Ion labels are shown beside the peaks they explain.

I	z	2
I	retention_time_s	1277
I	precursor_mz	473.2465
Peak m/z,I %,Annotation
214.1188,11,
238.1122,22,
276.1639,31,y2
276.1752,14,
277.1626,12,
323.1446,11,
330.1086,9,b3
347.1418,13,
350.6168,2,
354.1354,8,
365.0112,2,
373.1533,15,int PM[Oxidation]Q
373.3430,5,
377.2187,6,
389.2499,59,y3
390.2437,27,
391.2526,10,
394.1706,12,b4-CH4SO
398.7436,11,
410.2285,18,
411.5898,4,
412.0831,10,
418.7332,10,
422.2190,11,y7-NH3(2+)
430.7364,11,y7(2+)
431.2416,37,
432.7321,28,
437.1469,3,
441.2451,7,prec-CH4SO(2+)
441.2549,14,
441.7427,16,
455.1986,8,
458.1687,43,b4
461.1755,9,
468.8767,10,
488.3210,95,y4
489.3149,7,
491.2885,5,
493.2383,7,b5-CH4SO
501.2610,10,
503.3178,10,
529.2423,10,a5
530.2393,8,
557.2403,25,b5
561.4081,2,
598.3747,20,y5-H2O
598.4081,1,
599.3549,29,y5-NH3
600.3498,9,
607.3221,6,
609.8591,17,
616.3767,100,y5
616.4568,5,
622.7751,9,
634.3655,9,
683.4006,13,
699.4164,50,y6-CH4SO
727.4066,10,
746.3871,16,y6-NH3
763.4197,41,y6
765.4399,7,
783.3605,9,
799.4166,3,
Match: [Formyl]-GPM[Oxidation]QVLTR
Assignment confidence: 90%
Formula: C39H68N12O13S
Share of listed intensity explained: 56%
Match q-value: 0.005
Protein match: DNA-directed RNA polymerase II subunit RPB2 (RPB2, P08518)
Species: Saccharomyces cerevisiae
Stretches of unproven order: T7-R8

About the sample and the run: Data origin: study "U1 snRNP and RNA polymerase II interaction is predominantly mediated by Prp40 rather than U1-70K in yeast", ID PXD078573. The sample was prepared from Saccharomyces cerevisiae. The study asks how yeast U1 snRNP binds RNA polymerase II, testing U1-70K mutants and Prp40. For mass spectrometry, purified yeast pol II was mixed with the Prp40 FF4-6 fragment and crosslinked. Crosslinked peptides were enriched by size-exclusion chromatography and fractions were analysed to map interaction sites. Sample details: material: purified pol II–Prp40 FF4-6 complex; extract: size-exclusion enriched crosslinked peptides. The digesting enzyme was trypsin. For these measurements the instrument was timsTOF SCP.